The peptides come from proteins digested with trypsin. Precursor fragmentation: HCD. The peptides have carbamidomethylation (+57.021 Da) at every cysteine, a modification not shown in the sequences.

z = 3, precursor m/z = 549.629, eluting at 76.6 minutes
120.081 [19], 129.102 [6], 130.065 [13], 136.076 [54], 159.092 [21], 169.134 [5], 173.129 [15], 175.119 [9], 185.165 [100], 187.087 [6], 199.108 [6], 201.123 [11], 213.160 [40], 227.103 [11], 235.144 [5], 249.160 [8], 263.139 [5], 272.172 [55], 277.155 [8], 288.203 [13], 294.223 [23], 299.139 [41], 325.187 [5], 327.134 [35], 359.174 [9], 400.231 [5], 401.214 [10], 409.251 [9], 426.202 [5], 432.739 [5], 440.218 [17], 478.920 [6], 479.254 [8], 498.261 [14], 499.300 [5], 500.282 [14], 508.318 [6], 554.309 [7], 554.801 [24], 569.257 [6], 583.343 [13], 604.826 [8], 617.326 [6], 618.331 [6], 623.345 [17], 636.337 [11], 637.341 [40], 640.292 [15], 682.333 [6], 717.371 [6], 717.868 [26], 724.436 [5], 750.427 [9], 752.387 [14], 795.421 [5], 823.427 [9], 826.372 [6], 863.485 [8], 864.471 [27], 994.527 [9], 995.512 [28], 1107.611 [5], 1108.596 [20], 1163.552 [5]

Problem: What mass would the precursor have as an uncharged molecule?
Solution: It comes to 1645.865 Da, via (m/z − 1.00728) × 3.

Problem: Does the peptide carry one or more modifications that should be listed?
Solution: Yes, this peptide has deamidation on Q11.

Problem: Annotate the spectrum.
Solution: 175.119 y1 +R, 272.172 y2 +P, 401.214 y3 +Q[Deamidated], 500.282 y4 +V, 637.341 y5 +H, 750.427 y6 +I, 864.471 y7 +N, 432.739 y7^2, 995.512 y8 +M, 498.261 y8^2, 1108.596 y9 +L, 554.801 y9^2, 636.337 y10^2 +Y, 717.868 y11^2 +Y, 213.160 b2 +IV, 185.165 a2, 199.108 internal Q[Deamidated]P-28, 227.103 internal Q[Deamidated]P, 235.144 internal VY-28, 249.160 internal YL-28, 263.139 internal VY, 277.155 internal YL, 299.139 internal YY-28, 327.134 internal YY, 359.174 internal LMN, 426.202 internal VYY, 440.218 internal YYL, 136.076 imm Y

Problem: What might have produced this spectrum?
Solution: IVYYLMNIHVQ[Deamidated]PR
Estimated confidence: almost certain, 99%